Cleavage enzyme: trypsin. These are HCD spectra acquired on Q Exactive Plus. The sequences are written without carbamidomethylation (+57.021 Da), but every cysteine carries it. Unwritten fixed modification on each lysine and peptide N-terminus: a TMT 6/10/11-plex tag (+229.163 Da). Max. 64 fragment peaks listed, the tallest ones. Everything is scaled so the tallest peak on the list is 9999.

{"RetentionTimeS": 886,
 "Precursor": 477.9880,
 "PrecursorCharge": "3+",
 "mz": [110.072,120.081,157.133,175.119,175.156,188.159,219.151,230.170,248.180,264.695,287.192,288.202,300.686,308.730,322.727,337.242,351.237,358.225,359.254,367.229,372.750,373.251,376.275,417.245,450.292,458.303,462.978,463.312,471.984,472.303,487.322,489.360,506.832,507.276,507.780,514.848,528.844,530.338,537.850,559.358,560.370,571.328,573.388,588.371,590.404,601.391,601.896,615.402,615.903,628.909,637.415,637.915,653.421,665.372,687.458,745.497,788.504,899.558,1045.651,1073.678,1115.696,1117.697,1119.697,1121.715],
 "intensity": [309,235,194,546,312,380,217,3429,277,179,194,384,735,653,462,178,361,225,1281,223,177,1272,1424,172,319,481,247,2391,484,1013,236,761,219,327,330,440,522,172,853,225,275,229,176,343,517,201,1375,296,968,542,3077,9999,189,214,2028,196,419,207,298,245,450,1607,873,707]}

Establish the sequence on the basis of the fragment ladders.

Precursor m/z 477.9880 at 3+ works out to 1430.942 Da neutral mass.

y series from the C-terminal end, starting value H2O + H+ (19.018):
y1 376.275: +357.257 = K(+229.16)
y2 489.360: +113.085 = L/I
y3 590.404: +101.044 = T
y4 687.458: +97.054 = P
y5 788.504: +101.046 = T
Gap from the last y ion to MH+: 643.45 = a mass that would fit G + K(+229.16), after taking off the terminal +229.16

Take a proton (1.007) as the start and read the b series from the N-terminus:
b1 287.192: +286.185 = G with the terminal +229.16
b3 745.497: +458.305 = a mass that would fit K(+229.16) + T

Between the cleavages of b 287.192 and y 788.504, by the precursor mass: 357.26 = K(+229.16)

Calculated mass 1430.943 Da; matched peptide GKTPTLK. The mass differences alone cannot distinguish L from I.

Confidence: 0.99
Identified fragments: 230.170 (intact tag); 687.458 (y4); 376.275 (y1); 373.251 (b3 2+); 472.303 (b5 2+); 489.360 (y2); 528.844 (b6 2+); 590.404 (y3); 471.984 (precursor-H2O 3+); 322.727 (b2 2+); 788.504 (y5); 745.497 (b3); 287.192 (b1); 573.388 (y6 2+)